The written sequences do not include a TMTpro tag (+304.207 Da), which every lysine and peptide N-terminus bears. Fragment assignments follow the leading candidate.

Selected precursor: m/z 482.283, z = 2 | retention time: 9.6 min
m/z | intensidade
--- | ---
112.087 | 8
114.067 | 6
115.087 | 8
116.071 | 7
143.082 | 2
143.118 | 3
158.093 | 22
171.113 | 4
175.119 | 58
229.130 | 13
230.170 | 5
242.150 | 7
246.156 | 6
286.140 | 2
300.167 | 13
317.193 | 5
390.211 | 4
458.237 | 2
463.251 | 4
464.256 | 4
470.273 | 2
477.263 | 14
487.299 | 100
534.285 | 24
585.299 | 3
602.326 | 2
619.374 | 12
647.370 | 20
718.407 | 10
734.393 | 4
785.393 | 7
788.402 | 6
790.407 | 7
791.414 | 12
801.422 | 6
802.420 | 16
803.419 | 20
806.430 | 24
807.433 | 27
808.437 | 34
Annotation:
- y1, 175.119
- y2, 246.156
- y3, 317.193
- y5, 487.299
- y6, 602.326
- b2, 477.263
- b3, 534.285
- b4, 647.370
- b5, 718.407
- y1-NH3, 158.093
- y2-NH3, 229.130
- y3-NH3, 300.167
- y5-NH3, 470.273
- y6-NH3, 585.299
- a4, 619.374
- internal-AA-CO, 115.087
- internal-AA, 143.082
- internal-GI-CO, 143.118
- internal-GI, 171.113
- internal-GIA, 242.150
- internal-DGI, 286.140
- Imm-R-NH3, 112.087
Matches:
- GDGIAAR | 0.99
PTMs: only the fixed ones | Molecular formula: C34[13C]7H71N11[15N]2O13 | Theoretical neutral mass: 962.5470 Da | Intensity explained: 64% | Taxon: Mus musculus | Measured neutral mass: 962.551 Da | Residues whose order the peaks leave open: none

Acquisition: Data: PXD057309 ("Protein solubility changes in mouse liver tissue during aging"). The sample was prepared from Mus musculus. The sample: run type: fraction series; material: liver; fraction: 15. Proteolysis: trypsin. Acquisition: HCD on Orbitrap Exploris 480.